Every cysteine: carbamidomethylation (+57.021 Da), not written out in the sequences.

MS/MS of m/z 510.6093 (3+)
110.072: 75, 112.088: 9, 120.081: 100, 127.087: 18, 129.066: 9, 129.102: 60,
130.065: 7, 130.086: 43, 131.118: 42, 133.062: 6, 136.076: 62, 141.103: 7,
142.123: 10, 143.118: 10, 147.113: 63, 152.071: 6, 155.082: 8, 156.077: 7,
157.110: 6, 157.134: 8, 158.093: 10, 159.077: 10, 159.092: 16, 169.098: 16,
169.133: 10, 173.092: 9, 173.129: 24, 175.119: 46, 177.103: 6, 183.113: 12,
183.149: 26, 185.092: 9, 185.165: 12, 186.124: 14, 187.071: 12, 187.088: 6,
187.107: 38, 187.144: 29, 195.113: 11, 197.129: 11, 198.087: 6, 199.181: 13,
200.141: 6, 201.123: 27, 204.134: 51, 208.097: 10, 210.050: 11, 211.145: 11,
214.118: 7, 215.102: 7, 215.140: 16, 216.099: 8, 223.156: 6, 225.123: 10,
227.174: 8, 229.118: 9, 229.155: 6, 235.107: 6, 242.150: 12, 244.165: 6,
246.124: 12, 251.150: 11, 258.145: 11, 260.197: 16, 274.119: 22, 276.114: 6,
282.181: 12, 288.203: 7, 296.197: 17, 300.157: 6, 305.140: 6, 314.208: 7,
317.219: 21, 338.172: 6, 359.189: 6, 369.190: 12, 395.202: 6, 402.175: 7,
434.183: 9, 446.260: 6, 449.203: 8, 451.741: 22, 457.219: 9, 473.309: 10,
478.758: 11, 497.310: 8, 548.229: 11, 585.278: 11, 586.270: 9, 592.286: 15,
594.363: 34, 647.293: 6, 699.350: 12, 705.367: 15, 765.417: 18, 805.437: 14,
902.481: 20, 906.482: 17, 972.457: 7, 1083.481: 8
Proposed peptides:
* LQSWIHGYVEIGK | high, 99%
Modified residues: none; Chemical formula: C72H108N18O19; Theoretical neutral mass: 1528.8038 Da; Precursor mass error: +1.5 ppm; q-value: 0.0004; Precursor neutral mass: 1528.806 Da; Order taken from the database: L1-Q2, S3-I5, H6-V9
Annotation: 110.072 -> imm H, 129.102 -> y1-H2O, 130.086 -> y1-NH3, 136.076 -> imm Y, 147.113 -> y1, 159.092 -> imm W, 186.124 -> y2-H2O, 187.107 -> y2-NH3, 204.134 -> y2, 225.123 -> b2-NH3, 242.150 -> b2, 300.157 -> internal EIG, 317.219 -> y3, 402.175 -> internal QSW, 446.260 -> y4, 449.203 -> internal GYVE, 451.741 -> y8++, 457.219 -> internal HGYV, 902.481 -> y8

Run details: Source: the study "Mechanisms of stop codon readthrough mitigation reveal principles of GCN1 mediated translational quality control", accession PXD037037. The study's record names Caenorhabditis elegans and Homo sapiens. Protein digestion was performed with trypsin. Spectra from Q Exactive HF, fragmentation method HCD.